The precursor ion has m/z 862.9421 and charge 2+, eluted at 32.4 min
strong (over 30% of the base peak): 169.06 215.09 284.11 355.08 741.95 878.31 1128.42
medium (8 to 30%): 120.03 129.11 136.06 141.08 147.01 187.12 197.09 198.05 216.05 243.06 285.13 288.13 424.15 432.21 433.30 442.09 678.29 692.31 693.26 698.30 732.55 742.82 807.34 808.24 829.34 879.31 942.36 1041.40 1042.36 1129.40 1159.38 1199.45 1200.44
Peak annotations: 147.01 (y1) | 432.21 (y4) | 692.31 (y6) | 807.34 (y7) | 878.31 (y8) | 1041.40 (y9) | 1128.42 (y10) | 1199.45 (y11) | 741.95 (y14 2+) | 243.06 (b2) | 829.34 (b8-H2O) | 215.09 (a2) | 120.03 (imm F) | 136.06 (imm Y) | 879.31 (y8 13C) | 1042.36 (y9 13C) | 1129.40 (y10 13C) | 1200.44 (y11 13C)
Top candidate: ELPADASYADFLTAIK
Est. probability: 0.99
Mods: none | Calculated monoisotopic mass: 1723.8669 Da | Explained intensity: 49% | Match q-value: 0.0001 | Source protein: 28S rRNA (cytosine-C(5))-methyltransferase (Nsun5, Q9VDZ4) | Precursor neutral mass: 1723.870 Da

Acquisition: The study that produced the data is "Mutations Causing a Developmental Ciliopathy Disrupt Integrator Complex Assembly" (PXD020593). Species listed for the study: Drosophila melanogaster and Homo sapiens. Sample details: strain: S2. The digestion used trypsin. Mass spectrometer: Orbitrap Fusion. The fragment scans are low resolution (about ±0.5 m/z).